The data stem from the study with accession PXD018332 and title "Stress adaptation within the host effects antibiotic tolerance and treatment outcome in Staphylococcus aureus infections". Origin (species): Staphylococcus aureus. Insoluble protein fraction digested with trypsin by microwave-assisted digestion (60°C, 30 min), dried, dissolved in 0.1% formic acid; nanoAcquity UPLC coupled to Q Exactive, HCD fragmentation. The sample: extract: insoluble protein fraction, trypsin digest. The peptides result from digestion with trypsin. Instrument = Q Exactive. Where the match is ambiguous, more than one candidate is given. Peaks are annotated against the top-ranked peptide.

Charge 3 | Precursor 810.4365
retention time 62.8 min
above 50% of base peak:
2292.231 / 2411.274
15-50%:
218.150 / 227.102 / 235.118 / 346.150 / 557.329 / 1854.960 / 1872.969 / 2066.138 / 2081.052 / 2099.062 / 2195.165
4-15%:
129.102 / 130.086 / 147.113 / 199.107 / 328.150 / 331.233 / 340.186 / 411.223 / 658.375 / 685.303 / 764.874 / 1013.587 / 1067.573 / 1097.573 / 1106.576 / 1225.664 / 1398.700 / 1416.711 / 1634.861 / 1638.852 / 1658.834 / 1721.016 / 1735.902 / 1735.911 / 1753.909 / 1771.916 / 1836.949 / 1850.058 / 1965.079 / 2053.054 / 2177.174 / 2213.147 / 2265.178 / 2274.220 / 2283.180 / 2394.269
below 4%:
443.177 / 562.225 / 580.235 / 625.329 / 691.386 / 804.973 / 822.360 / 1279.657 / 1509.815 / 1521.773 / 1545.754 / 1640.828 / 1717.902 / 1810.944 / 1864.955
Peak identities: 129.102 -> y1-H2O | 130.086 -> y1-NH3 | 147.113 -> y1 | 199.107 -> int(TP) | 218.150 -> y2 | 227.102 -> int(PE) | 235.118 -> b2 | 328.150 -> int(PET) | 331.233 -> y3 | 340.186 -> int(PEI) | 346.150 -> b3-H2O | 411.223 -> int(PEIA) | 443.177 -> int(PETD) | 557.329 -> y5 | 562.225 -> b5-H2O | 580.235 -> b5 | 658.375 -> y6 | 685.303 -> int(PETDEI) | 691.386 -> y12++ | 822.360 -> b7 | 1013.587 -> y9 | 1097.573 -> b19-H2O++ | 1106.576 -> b19++ | 1225.664 -> y11 | 1398.700 -> b12-H2O | 1416.711 -> b12 | 1545.754 -> b13 | 1640.828 -> b14-H2O | 1658.834 -> b14 | 1721.016 -> y15 | 1753.909 -> b15-H2O | 1771.916 -> b15 | 1850.058 -> y16 | 1854.960 -> b16-H2O | 1872.969 -> b16 | 1965.079 -> y17 | 2066.138 -> y18 | 2081.052 -> b18-H2O | 2099.062 -> b18 | 2177.174 -> y19-H2O | 2195.165 -> y19 | 2265.178 -> b20-H2O | 2274.220 -> y20-H2O | 2283.180 -> b20 | 2292.231 -> y20
Possible identities: {"HPETDEIIIRPDELITPEIAK": "99%"}
Mods: none
Monoisotopic mass: 2428.2850 Da
Precursor mass error: +1.1 ppm
Explained intensity: 75%
Bonds covered: 17 of 20
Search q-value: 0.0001
Order taken from the database: P11-D12, P17-E18